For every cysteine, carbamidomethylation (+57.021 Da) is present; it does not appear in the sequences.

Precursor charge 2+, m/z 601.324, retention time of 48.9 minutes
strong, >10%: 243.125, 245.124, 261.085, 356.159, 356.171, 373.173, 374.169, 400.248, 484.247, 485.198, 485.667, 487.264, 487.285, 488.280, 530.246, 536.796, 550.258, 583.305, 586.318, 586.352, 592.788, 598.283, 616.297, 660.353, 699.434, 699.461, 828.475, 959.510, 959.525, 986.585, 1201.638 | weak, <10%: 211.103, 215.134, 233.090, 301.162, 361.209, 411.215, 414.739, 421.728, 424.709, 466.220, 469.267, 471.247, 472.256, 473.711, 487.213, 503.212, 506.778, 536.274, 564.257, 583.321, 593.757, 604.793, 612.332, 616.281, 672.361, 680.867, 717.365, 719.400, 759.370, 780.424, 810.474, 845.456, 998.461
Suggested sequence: EIMELVSPVGK, almost certain
Modified residues: none
Molecular formula: C53H92N12O17S
Monoisotopic mass: 1200.6424 Da
Matched intensity: 57%
Bonds covered: 7 of 10
Residues the ladder does not order: P8-K11
Identified fragments: 215.134 = a2 | 356.159 = b3-H2O | 374.169 = b3 | 400.248 = y4 | 414.739 = y8^2 | 469.267 = y5-H2O | 471.247 = y9-H2O^2 | 485.198 = b4-H2O | 487.285 = y5 | 503.212 = b4 | 536.796 = y10^2 | 586.352 = y6 | 598.283 = b5-H2O | 616.297 = b5 | 699.434 = y7 | 810.474 = y8-H2O | 828.475 = y8 | 959.525 = y9 | 1201.638 = precursor

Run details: The peptides come from proteins digested with trypsin.